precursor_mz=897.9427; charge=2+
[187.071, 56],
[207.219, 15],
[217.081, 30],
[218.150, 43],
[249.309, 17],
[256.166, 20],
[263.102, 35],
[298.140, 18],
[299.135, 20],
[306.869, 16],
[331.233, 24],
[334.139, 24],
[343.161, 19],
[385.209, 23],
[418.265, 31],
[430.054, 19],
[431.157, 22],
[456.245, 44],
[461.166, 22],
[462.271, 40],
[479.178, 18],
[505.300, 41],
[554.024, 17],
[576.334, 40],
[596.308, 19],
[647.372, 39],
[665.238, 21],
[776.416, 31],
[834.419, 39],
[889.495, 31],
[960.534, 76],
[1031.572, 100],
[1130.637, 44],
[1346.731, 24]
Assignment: GEFDSEVAALEAASSIAK
Confidence in the match: 99%
PTMs: none | Formula: C77H123N19O30 | Share of listed intensity explained: 69% | Backbone bonds with an ion: 13 of 17 | Measured neutral mass: 1793.871 Da | Order not fixed by the main ion series: G1-E2, D4-E6, A17-K18
Ion assignments:
[187.071, 56] <b2>,
[207.219, 15] <?>,
[217.081, 30] <internal-SE>,
[218.150, 43] <y2>,
[249.309, 17] <?>,
[256.166, 20] <internal-AAL>,
[263.102, 35] <internal-FD>,
[298.140, 18] <?>,
[299.135, 20] <?>,
[306.869, 16] <?>,
[331.233, 24] <y3>,
[334.139, 24] <b3>,
[343.161, 19] <?>,
[385.209, 23] <internal-AALE>,
[418.265, 31] <y4>,
[430.054, 19] <?>,
[431.157, 22] <b4-H2O>,
[456.245, 44] <?>,
[461.166, 22] <?>,
[462.271, 40] <?>,
[479.178, 18] <internal-EFDS>,
[505.300, 41] <y5>,
[554.024, 17] <?>,
[576.334, 40] <y6>,
[596.308, 19] <?>,
[647.372, 39] <y7>,
[665.238, 21] <b6>,
[776.416, 31] <y8>,
[834.419, 39] <?>,
[889.495, 31] <y9>,
[960.534, 76] <y10>,
[1031.572, 100] <y11>,
[1130.637, 44] <y12>,
[1346.731, 24] <?>

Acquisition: This sample is of Chlorobaculum tepidum TLS origin. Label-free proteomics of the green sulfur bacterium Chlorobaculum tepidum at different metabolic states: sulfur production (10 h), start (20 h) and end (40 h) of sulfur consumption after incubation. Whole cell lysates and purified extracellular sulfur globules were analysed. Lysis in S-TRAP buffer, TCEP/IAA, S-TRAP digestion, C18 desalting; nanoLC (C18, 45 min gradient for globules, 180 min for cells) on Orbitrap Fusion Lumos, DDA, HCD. Experimental condition: material: whole cell lysate; time: 40 hours post incubation. Peptides were produced with trypsin as the protease. Precursors were fragmented using HCD.